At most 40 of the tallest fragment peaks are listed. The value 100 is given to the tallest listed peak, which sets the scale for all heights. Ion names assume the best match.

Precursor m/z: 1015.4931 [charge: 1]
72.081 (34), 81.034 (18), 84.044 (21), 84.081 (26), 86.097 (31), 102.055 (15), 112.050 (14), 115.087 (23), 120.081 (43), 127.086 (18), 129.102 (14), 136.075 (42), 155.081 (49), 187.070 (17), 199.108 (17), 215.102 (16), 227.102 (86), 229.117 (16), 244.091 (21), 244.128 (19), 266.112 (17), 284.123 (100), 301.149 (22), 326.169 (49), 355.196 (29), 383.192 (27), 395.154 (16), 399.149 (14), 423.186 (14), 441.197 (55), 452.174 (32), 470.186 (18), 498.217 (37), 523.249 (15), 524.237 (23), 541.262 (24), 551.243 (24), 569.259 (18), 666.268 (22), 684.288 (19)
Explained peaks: 187.070 (b2 +GE), 244.091 (b3 +G), 470.186 (b5 +PE), 569.259 (b6 +V), 684.288 (b7 +D), 452.174 (b5-18), 551.243 (b6-18), 666.268 (b7-18), 541.262 (a6), 266.112 (internal-EGP-18), 284.123 (internal-EGP), 326.169 (internal-PEV), 383.192 (internal-GPEV), 441.197 (internal-PEVD), 72.081 (V immonium), 84.044 (E-18 immonium), 86.097 (L/I immonium), 102.055 (E immonium)
Hits:
  GEGPEVDVTL: 0.99
Modified residues: none
Elemental formula: C43H70N10O18
Precursor mass error: -1.1 ppm
Intensity explained: 49%
Cleavages seen: 5 of 9
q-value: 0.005
Protein's organism: Homo sapiens
Neutral mass: 1014.486 Da
Order taken from the database: G1-E2, P4-E5, V8-L10

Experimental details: Taxonomy: Homo sapiens. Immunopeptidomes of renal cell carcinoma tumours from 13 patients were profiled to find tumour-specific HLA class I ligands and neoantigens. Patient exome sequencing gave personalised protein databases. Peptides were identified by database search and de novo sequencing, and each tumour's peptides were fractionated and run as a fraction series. Tissue pulverised and lysed; HLA class I complexes immunopurified with W6/32 antibody on Protein G; peptides eluted in 10% acetic acid; offline RP-HPLC into 11 pooled fractions; nano LC-MS/MS on Q Exactive, label-free. Keep in mind that nobody digested this sample with a protease before measuring it. The instrument was Q Exactive HF.